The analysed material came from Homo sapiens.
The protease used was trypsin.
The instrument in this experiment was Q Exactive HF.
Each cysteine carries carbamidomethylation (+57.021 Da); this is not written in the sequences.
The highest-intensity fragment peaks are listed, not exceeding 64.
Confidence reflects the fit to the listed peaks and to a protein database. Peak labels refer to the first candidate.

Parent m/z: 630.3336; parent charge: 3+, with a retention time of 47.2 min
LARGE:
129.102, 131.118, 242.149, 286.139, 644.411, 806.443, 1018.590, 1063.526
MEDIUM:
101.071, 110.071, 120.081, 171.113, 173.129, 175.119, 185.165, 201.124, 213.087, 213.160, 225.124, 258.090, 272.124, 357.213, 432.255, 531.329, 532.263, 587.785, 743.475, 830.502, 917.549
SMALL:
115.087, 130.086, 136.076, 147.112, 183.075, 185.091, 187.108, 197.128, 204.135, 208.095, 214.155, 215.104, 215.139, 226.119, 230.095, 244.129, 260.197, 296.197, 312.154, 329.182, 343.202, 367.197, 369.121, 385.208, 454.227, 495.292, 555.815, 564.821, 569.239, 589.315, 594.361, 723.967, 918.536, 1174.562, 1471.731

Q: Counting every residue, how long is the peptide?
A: A total of 17 residues.

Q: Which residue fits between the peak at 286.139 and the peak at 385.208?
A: gap=99.069; residue=valine (V); residue mass=99.068

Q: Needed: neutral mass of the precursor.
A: Result 1887.979 Da; calc: (m/z − 1.00728) × 3.

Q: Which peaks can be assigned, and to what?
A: {"147.112": "y1 +K", "204.135": "y2 +G", "367.197": "y3 +Y", "495.292": "y4 +K", "594.361": "y5 +V", "806.443": "y7 +PD", "1063.526": "y9 +PC", "532.263": "y9^2+", "171.113": "b2 +LG", "286.139": "b3 +D", "385.208": "b4 +V", "129.102": "y1-H2O", "130.086": "y1-NH3", "187.108": "y2-NH3", "1174.562": "y10-NH3", "587.785": "y10-NH3^2+", "357.213": "a4", "272.124": "int. GDV", "312.154": "int. PDV", "329.182": "int. SIQ", "569.239": "int. PCPDV", "101.071": "imm. Q", "136.076": "imm. Y"}

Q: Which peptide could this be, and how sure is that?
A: LGDVISIQPCPDVKYGK
Conf.: near certain, 99%
Next best: none
Likely co-fragmented peptide: LQTSSVLVSGLR (2+, m/z 630.37): y1 175.119, b2 242.149, y4 432.255, y5 531.329, y6 644.411, y7 743.475, y10 1018.590